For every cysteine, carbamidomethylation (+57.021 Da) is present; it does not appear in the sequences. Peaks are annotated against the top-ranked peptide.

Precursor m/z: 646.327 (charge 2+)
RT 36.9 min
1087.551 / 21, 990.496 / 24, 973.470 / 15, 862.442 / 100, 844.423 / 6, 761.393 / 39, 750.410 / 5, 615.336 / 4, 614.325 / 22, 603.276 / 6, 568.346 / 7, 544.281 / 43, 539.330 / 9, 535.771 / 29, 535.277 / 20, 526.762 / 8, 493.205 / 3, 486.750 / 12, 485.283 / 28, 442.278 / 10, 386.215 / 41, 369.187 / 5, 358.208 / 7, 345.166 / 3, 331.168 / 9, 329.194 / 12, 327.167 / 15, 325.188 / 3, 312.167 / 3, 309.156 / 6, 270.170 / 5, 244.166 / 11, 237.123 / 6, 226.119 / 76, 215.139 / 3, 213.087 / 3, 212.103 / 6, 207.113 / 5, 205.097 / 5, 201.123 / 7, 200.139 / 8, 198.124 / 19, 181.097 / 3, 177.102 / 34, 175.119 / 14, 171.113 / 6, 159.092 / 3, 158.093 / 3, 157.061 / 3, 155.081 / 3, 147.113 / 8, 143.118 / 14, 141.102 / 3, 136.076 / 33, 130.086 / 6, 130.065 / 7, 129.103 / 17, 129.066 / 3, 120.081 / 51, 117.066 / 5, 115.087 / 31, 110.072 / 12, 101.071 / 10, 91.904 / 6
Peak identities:
  175.12 y1
  329.19 y3
  386.22 y4
  485.28 y5
  614.33 y6
  761.39 y7
  862.44 y8
  990.50 y9
  1087.55 y10
  544.28 y10^2+
  205.10 b2
  158.09 y1-NH3
  312.17 y3-NH3
  369.19 y4-NH3
  844.42 y8-H2O
  973.47 y9-NH3
  486.75 y9-H2O^2+
  535.28 y10-H2O^2+
  535.77 y10-NH3^2+
  177.10 a2
  155.08 int. GP
  198.12 int. PQ-CO
  212.10 int. GPG
  226.12 int. PQ
  309.16 int. PQT-H2O
  327.17 int. PQT
  603.28 int. PQTFE
  101.07 imm Q
  120.08 imm F
Suggested sequence: GFPQTFEVGPGR
Certainty: 99%
Next best: none
Elemental formula: C59H86N16O17
Calculated mass: 1290.6357 Da
Source protein: Malonyl-CoA-acyl carrier protein transacylase, mitochondrial (MCAT, Q8IVS2)
Location: 341-352
Species: Homo sapiens
Neutral mass: 1290.639 Da
Order not shown by the fragments: G1-F2, P10-G11

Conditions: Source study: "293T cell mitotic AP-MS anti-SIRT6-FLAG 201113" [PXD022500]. The biological source of the sample is Homo sapiens. Protein digestion was performed with trypsin. Peptides were fragmented with HCD and the spectra were recorded on Q Exactive HF.